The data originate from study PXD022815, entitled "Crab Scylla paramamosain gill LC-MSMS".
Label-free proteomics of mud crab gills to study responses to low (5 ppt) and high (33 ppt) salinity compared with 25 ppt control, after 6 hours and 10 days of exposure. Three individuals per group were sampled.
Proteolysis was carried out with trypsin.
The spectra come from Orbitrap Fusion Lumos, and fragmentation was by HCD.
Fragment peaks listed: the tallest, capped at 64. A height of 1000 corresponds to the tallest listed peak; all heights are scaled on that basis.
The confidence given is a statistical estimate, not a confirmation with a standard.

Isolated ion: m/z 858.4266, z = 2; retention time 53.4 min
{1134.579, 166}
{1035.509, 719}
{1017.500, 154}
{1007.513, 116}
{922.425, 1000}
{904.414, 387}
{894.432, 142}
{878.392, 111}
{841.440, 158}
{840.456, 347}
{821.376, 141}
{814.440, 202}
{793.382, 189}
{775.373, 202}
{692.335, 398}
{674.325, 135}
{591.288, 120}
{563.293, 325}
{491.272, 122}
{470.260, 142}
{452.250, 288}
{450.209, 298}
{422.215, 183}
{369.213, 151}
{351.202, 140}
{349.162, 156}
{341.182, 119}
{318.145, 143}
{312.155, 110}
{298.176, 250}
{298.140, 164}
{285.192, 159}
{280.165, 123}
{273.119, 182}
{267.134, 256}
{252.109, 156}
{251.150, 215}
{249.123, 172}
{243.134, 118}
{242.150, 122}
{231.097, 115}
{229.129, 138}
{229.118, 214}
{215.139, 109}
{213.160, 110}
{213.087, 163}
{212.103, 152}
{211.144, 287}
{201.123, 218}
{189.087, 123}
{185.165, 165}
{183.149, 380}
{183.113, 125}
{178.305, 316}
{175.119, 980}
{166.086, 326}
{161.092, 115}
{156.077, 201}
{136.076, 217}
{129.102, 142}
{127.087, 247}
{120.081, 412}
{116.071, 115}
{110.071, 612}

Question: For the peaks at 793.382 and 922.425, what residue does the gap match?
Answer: The gap is 129.043, which matches glutamate (E), residue mass 129.043.

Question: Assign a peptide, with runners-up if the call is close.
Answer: TPNHLETELVLDSTF
Confidence in the match: secure

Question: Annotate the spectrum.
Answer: b8 at 922.425, b9 at 1035.509, immonium H at 110.071, immonium F at 120.081, b6 at 692.335, b8-H2O at 904.414, y1 at 166.086, b5 at 563.293, b4 at 450.209, y2 at 267.134, b7-H2O at 775.373, b7 at 793.382, a4 at 422.215, y2-H2O at 249.123, b10 at 1134.579, internal-PNH at 349.162, b9-H2O at 1017.500, a8 at 894.432, b6-H2O at 674.325, internal-PNHLE at 591.288, a9 at 1007.513

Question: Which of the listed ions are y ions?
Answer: y1 and y2.

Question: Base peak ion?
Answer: That's b8 at m/z 922.425, in other words the first 8 residues (TPNHLETE), charge 1+.